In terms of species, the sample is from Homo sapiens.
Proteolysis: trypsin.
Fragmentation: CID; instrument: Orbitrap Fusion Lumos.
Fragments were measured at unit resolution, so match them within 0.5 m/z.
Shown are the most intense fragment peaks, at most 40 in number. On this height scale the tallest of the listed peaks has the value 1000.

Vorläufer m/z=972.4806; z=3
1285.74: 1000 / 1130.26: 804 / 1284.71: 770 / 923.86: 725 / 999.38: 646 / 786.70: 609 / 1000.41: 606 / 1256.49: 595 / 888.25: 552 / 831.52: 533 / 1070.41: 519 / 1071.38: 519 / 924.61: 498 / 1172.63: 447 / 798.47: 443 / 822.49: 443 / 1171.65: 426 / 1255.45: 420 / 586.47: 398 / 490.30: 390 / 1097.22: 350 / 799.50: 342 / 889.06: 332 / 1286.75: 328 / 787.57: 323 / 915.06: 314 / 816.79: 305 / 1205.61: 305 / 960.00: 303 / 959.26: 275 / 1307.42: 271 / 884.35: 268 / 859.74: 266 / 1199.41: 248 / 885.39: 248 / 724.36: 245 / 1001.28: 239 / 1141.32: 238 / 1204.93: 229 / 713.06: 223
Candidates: {"(tmt)-VIEINPYLLGTM(ox)AGGAADC(cam)SFWER": 0.99}
Formula: C127[13C]4H200N31[15N]O39S2 | Theoretical neutral mass: 2914.4196 Da | Precursor error: +0.1 ppm | Bond coverage: 11 of 23 | Source protein: Proteasome subunit beta type-5 (PSMB5, P28074) | Organism: Homo sapiens
Fragment matches:
490.30 → y3
724.36 → y5
884.35 → y6
999.38 → y7
1070.41 → y8
1141.32 → y9
1255.45 → y11
816.79 → y15++
798.47 → b5
1171.65 → b8
1284.71 → b9
859.74 → b14++
888.25 → b15++
923.86 → b16++
959.26 → b17++